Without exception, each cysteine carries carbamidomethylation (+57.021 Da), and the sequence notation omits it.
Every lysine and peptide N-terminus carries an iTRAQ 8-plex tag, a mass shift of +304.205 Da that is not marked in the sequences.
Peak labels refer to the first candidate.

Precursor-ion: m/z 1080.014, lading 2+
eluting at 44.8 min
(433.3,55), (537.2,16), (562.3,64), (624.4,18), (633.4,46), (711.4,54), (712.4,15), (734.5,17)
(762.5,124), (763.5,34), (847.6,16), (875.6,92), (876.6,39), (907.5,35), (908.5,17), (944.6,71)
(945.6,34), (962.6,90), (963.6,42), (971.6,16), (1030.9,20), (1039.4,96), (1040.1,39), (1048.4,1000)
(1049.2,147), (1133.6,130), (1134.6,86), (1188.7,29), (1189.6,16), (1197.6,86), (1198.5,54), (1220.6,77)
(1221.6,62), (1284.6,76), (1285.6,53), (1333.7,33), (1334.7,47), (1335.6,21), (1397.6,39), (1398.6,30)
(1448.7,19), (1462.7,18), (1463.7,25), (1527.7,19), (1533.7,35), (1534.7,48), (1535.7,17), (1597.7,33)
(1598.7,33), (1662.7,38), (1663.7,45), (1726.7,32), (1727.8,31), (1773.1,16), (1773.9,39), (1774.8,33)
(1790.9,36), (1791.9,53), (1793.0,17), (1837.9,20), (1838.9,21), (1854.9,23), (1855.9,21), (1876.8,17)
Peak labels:
ion	m/z
y4	537.2
y5	624.4
y6	711.4
y10	1197.6
y11	1284.6
y12	1397.6
y14	1597.7
y15	1726.7
b1	433.3
b2	562.3
b3	633.4
b4	762.5
b5	875.6
b6	962.6
b8	1188.7
b10	1448.7
b6-18	944.6
y6 13C	712.4
b4 13C	763.5
b5 13C	876.6
b6 13C	963.6
b8 13C	1189.6
y10 13C	1198.5
y11 13C	1285.6
y12 13C	1398.6
y14 13C	1598.7
y15 13C	1727.8
Assignment: QEAELSPEM[Oxidation]ISSGSW[Dioxidation]R [0.85]
Formula: C83[13C]7H143N24[15N]O34S
Monoisotopic mass: 2158.0155 Da
Bonds covered: 10 of 15

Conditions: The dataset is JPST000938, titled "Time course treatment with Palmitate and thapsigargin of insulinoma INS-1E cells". Source species: Rattus rattus. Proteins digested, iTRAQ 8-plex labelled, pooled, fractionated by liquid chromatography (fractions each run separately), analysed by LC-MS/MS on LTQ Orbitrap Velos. Sample details: material: INS-1E insulinoma cells; strain: INS-1E. Digested with trypsin. Instrument used: LTQ Orbitrap Velos. Fragmentation used: CID. Fragments were measured at unit resolution, so match them within 0.5 m/z.